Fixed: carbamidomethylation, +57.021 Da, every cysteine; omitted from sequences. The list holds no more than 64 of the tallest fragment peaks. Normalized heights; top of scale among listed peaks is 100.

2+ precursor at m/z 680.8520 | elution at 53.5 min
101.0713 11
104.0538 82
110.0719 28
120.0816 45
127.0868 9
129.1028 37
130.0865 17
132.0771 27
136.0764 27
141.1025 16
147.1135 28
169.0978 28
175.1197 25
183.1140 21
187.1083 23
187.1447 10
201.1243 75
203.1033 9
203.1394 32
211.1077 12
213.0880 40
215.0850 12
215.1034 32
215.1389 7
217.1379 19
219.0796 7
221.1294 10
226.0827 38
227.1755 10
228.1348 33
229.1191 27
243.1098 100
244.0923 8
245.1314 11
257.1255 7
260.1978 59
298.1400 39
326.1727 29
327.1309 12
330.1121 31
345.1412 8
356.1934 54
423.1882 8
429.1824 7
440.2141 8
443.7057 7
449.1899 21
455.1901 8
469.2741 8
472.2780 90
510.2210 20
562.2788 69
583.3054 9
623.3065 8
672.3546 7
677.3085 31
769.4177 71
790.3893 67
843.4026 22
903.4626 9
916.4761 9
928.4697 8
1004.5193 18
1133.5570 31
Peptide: LNETILDLGCGR [99%]
Chemical formula: C56H97N17O20S; Error: +5.7 ppm; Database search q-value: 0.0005
Peak annotations:
mz,ion
175.1197,y1
211.1077,b2-NH3
228.1348,b2
440.2141,b4-H2O
449.1899,y4
562.2788,y5
677.3085,y6
790.3893,y7
903.4626,y8
1004.5193,y9
1133.5570,y10

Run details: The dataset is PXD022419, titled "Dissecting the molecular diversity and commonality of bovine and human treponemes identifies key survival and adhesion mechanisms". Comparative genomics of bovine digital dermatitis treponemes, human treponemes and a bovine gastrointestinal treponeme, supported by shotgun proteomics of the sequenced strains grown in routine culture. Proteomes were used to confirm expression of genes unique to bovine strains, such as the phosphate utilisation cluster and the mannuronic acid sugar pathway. Sample conditions: material: cell pellet. Cleavage enzyme: trypsin. Run on Q Exactive.